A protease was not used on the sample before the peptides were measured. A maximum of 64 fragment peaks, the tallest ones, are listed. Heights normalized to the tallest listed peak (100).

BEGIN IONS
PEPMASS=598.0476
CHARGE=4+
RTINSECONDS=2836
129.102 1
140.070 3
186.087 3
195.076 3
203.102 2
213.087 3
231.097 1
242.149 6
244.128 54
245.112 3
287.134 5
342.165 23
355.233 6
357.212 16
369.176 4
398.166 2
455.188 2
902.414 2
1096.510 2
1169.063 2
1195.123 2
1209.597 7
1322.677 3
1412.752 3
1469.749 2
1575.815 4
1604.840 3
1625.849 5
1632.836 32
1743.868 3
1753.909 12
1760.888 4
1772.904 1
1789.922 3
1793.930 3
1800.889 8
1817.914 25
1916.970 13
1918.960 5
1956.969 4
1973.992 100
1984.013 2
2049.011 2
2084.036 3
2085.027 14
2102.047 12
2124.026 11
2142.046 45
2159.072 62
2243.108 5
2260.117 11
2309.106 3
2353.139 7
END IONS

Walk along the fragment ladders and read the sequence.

Charge 4+ and m/z 598.0476 put the neutral mass of the precursor at 2388.161 Da.

The y ladder begins at 19.018 (water plus a proton) and is read from the C-terminus:
y2 245.112: +226.094 = tentatively E + P, order unknown
y3 342.165: +97.053 = P
y 1096.510: +754.345 = a gap (residues unknown)
y 1209.597: +113.087 = L/I
y 1322.677: +113.080 = L/I
y 1469.749: +147.072 = F
y 1625.849: +156.100 = R
y 1753.909: +128.060 = Q
y 1916.970: +163.061 = Y
y 1973.992: +57.022 = G
y 2102.047: +128.055 = Q
y 2159.072: +57.025 = G
y 2260.117: +101.045 = T
Difference between MH+ and the last y ion: 129.05 = E

These singly charged ions give only part of the sequence: ETGQGYQRFLL[gap 754.345]P[gap 226.094]. Read L as L or I.

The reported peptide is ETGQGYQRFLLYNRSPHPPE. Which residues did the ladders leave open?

The gap of 754.345 is YNRSPH, calculated 754.351.
The gap of 226.094 is PE, calculated 226.095.
Whole peptide: calculated 2388.161 Da, measured 2388.161.

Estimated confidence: firm, 99%
Explained peaks: 186.087 is internal GQ, 203.102 is a(2), 213.087 is b(2)-18, 231.097 is b(2), 245.112 is y(2), 287.134 is internal TGQ, 342.165 is y(3), 398.166 is b(4)-18, 455.188 is b(5)-18, 902.414 is b(8)-18, 1096.510 is y(9), 1209.597 is y(10), 1322.677 is y(11), 1469.749 is y(12), 1625.849 is y(13), 1753.909 is y(14), 1916.970 is y(15), 1956.969 is y(16)-17, 1973.992 is y(16), 2084.036 is y(17)-18, 2085.027 is y(17)-17, 2102.047 is y(17), 2142.046 is y(18)-17, 2159.072 is y(18), 2243.108 is y(19)-17, 2260.117 is y(19)